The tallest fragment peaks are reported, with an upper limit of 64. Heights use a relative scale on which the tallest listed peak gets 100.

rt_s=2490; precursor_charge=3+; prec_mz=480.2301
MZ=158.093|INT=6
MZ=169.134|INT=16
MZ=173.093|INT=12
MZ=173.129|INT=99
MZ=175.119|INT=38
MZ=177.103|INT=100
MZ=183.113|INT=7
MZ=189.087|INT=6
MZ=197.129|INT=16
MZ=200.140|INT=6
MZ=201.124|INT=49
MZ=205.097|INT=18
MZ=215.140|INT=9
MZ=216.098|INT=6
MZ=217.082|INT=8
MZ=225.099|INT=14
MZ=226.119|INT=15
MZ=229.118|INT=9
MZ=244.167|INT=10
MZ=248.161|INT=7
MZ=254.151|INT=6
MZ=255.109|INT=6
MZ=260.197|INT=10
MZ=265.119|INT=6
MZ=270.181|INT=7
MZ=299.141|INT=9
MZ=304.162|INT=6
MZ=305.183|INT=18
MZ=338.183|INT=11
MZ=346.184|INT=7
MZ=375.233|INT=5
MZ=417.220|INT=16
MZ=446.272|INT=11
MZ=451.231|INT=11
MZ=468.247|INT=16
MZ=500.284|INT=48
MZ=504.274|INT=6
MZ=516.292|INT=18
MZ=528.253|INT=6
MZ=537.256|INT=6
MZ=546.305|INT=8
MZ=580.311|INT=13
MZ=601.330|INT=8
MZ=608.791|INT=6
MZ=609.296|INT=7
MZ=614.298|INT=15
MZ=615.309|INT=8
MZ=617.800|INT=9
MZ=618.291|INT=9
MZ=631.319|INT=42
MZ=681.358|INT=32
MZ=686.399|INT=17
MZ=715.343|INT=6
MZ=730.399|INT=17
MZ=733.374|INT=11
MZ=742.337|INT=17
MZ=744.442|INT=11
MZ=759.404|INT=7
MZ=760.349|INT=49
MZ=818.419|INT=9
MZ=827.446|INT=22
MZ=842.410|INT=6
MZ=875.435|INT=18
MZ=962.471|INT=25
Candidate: GFGSQSGHTEIYR
Assignment confidence: 99%
Molecular formula: C62H91N19O21; Intensity explained: 28%; Bond coverage: 8 of 12; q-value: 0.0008; Measured neutral mass: 1437.668 Da
Peak identities:
158.093  y1-NH3
175.119  y1
177.103  a2
205.097  b2
338.183  y2
537.256  y9-NH3(2+)
580.311  y4
608.791  y11-H2O(2+)
609.296  y11-H2O(2+) 13C
617.800  y11(2+)
681.358  y5
818.419  y6
875.435  y7
962.471  y8

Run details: Digestion of the proteins employed trypsin. Instrument for these spectra: Q Exactive.